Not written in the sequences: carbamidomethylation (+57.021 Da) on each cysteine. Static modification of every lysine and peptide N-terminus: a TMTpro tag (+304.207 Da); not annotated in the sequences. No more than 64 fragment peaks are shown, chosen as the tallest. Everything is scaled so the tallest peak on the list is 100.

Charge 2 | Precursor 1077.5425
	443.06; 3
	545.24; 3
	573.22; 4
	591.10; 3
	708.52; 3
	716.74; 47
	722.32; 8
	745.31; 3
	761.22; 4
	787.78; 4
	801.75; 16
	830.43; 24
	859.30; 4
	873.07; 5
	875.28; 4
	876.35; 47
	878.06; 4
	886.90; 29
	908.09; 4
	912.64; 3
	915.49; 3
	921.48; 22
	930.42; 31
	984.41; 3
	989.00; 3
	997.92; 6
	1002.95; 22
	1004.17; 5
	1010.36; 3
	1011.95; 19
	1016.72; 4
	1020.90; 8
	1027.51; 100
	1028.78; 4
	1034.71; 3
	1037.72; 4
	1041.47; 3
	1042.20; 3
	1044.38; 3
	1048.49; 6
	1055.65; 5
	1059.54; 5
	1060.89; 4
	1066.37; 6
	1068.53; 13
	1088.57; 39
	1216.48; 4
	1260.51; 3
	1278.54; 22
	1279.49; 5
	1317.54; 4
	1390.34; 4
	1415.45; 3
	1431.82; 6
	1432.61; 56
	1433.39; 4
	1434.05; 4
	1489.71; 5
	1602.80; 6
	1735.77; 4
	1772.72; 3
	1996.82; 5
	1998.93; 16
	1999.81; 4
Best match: NWRDPDQTDGLGLSYL
Est. probability: 99%
Calculated monoisotopic mass: 2153.0714 Da
Precursor error: -0.4 ppm
Intensity explained: 63%
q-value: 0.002
Precursor neutral mass: 2153.070 Da
Annotated peaks:
	443.06; 3 ?
	545.24; 3 ?
	573.22; 4 ?
	591.10; 3 ?
	708.52; 3 ?
	716.74; 47 b_9++
	722.32; 8 y_7+
	745.31; 3 b_10++
	761.22; 4 b_3+
	787.78; 4 ?
	801.75; 16 b_11++
	830.43; 24 b_12++
	859.30; 4 ?
	873.07; 5 ?
	875.28; 4 ?
	876.35; 47 b_4+
	878.06; 4 ?
	886.90; 29 b_13++
	908.09; 4 ?
	912.64; 3 ?
	915.49; 3 ?
	921.48; 22 b_14-H2O++
	930.42; 31 b_14++
	984.41; 3 ?
	989.00; 3 ?
	997.92; 6 ?
	1002.95; 22 b_15-H2O++
	1004.17; 5 ?
	1010.36; 3 ?
	1011.95; 19 b_15++
	1016.72; 4 ?
	1020.90; 8 ?
	1027.51; 100 ?
	1028.78; 4 ?
	1034.71; 3 ?
	1037.72; 4 ?
	1041.47; 3 ?
	1042.20; 3 ?
	1044.38; 3 ?
	1048.49; 6 y_10-H2O+
	1055.65; 5 ?
	1059.54; 5 ?
	1060.89; 4 ?
	1066.37; 6 y_10+
	1068.53; 13 precursor-H2O++
	1088.57; 39 b_6+
	1216.48; 4 b_7+
	1260.51; 3 y_12-H2O+
	1278.54; 22 y_12+
	1279.49; 5 y_12+ 13C
	1317.54; 4 b_8+
	1390.34; 4 ?
	1415.45; 3 ?
	1431.82; 6 ?
	1432.61; 56 b_9+
	1433.39; 4 ?
	1434.05; 4 ?
	1489.71; 5 b_10+
	1602.80; 6 b_11+
	1735.77; 4 y_15+
	1772.72; 3 b_13+
	1996.82; 5 ?
	1998.93; 16 ?
	1999.81; 4 ?

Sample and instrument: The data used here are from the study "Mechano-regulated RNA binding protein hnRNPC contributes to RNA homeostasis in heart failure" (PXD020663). The sample was sourced from Homo sapiens. Digested with trypsin. MS2 spectra: CID, acquired on Orbitrap Fusion Lumos. Fragments were measured at unit resolution, so match them within 0.5 m/z.